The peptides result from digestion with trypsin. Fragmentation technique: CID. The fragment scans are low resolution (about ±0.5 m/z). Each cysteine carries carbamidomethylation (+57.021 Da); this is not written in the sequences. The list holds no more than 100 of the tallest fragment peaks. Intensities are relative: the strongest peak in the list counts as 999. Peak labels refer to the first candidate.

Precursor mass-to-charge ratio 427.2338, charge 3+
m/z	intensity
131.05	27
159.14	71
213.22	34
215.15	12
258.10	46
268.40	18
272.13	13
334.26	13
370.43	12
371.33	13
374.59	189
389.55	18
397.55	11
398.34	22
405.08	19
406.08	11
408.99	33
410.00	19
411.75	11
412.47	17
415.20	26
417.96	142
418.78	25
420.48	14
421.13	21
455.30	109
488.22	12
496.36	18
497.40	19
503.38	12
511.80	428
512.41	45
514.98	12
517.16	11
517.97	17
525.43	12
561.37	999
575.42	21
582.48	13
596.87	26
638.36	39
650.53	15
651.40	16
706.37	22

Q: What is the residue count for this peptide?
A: Residue count: 11.

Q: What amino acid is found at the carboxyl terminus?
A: R, arginine.

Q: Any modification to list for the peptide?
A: Nope.

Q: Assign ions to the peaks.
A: {"455.30": "y7²⁺", "511.80": "y8²⁺", "561.37": "y9²⁺", "374.59": "y9³⁺", "596.87": "y10²⁺", "159.14": "b2", "258.10": "b3", "131.05": "a2"}

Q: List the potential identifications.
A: SAVINQLHNQR
Match probability: 99%

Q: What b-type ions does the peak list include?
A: b2 and b3.

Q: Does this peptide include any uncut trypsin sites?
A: No missed sites.